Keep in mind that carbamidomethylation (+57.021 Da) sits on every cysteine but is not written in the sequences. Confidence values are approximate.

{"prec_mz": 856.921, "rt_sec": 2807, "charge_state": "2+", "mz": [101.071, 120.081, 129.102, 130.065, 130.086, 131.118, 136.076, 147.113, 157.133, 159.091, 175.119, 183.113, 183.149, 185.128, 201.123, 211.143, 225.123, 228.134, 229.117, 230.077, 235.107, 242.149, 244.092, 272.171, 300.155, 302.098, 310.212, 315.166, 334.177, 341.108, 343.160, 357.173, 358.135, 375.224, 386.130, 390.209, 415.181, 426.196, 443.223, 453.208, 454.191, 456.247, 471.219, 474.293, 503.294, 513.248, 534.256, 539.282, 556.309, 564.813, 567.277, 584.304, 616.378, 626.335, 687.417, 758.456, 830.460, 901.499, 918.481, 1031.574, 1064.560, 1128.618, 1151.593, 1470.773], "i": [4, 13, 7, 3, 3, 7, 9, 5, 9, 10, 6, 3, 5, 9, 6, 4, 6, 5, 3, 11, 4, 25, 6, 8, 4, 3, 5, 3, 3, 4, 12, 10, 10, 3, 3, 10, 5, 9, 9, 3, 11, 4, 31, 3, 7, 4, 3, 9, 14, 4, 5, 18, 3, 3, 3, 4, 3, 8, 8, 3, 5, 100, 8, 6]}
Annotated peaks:
m/z 147.113: y1
m/z 375.224: y3
m/z 474.293: y4
m/z 830.460: y7
m/z 901.499: y8
m/z 1064.560: y9
m/z 1151.593: y10
m/z 185.128: b2
m/z 300.155: b3
m/z 415.181: b4
m/z 129.102: y1-H2O
m/z 130.086: y1-NH3
m/z 157.133: a2
m/z 101.071: immonium Q
m/z 120.081: immonium F
m/z 136.076: immonium Y
Candidate: LADDFSYADIQVEVK
Estimated confidence: 99%
Backbone bonds with an ion: 10 of 14 | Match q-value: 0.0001 | Observed mass: 1711.827 Da | Order not fixed by the main ion series: L1-A2, D9-Q11, E13-V14
Probable second peptide in the scan: IQDNIPICAAIISQR [z=2] - y1 175.119, b2 242.149, b3 357.173, y3 390.209, b4 471.219, y4 503.294, b5 584.304, y5 616.378, y6 687.417, y7 758.456, y8 918.481, y10 1128.618, y13 1470.773

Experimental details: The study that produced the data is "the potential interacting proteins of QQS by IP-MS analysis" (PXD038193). Material from Arabidopsis thaliana was analysed. Sample conditions: material: anthers; time: flower stage 12-15; genotype: wild type; extract: anti-FLAG immunoprecipitation. enzyme=trypsin. Which instrument and fragmentation? LTQ and HCD.